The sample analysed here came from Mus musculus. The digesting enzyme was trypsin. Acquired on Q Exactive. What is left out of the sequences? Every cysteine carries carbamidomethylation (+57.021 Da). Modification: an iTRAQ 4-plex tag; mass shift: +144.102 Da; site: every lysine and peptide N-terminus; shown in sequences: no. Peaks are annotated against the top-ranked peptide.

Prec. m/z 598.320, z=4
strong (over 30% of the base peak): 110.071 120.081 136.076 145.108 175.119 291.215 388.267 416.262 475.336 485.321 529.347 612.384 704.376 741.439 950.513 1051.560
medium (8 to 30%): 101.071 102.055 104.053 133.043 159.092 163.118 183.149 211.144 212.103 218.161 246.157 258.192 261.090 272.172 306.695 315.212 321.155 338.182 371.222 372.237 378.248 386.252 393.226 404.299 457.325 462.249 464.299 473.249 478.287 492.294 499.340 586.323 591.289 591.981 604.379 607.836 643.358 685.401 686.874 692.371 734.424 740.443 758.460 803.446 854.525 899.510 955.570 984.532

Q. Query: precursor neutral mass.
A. Computed: 2389.251 Da. Method: (m/z − 1.00728) × 4.

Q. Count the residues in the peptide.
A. It has 19 residues.

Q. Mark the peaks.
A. imm(Q) at 101.071, imm(E) at 102.055, imm(M) at 104.053, imm(H) at 110.071, imm(C(cam)) at 133.043, whole tag at 145.108, y1 at 291.215, y5^2 at 371.222, a3 at 388.267, y2 at 404.299, b3 at 416.262, y3-H2O at 457.325, y3 at 475.336, y7^2 at 478.287, b4 at 529.347, y4 at 604.379, y9^2 at 607.836, b5-H2O at 612.384, y10^2 at 643.358, y11^2 at 686.874, b6-H2O at 740.443, y5 at 741.439, b6 at 758.460, y6 at 854.525, y7 at 955.570

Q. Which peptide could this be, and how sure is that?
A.
- VTALTQMESACVTIHEALK [0.99]

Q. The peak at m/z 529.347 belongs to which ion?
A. Ion b4 is the peak at m/z 529.347: the first 4 residues (VTAL), charge 1+.

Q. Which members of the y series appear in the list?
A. y1, y2, y3, y4, y5, y6, y7, y9, y10 and y11.